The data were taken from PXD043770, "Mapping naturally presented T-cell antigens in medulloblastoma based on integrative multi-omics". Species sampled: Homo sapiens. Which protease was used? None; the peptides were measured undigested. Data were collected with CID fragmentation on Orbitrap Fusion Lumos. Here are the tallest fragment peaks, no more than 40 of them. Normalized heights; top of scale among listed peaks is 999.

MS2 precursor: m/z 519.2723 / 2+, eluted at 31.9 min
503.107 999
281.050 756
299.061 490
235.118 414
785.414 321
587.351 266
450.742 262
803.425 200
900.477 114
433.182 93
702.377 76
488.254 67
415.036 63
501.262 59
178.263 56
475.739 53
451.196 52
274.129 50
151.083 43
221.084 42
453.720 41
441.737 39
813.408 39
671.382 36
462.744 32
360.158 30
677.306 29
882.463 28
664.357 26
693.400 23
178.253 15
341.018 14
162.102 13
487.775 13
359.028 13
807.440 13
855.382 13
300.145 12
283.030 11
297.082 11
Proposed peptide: HPTDERVAL [confident]
Elemental formula: C44H72N14O15
Theoretical neutral mass: 1036.5302 Da
Mass error: -0.1 ppm
Explained intensity: 39%
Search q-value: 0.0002
Protein: Kynureninase (KYNU, Q16719)
Species: Homo sapiens
Neutral mass: 1036.530 Da
Stretches of unproven order: E5-A8
Identified fragments:
235.12,b(2)
360.16,b(6)-17^2
433.18,b(4)-18
441.74,y(8)-18^2
450.74,y(8)^2
451.20,b(4)
453.72,b(8)^2
587.35,y(5)
702.38,y(6)
785.41,y(7)-18
803.43,y(7)
882.46,y(8)-18
900.48,y(8)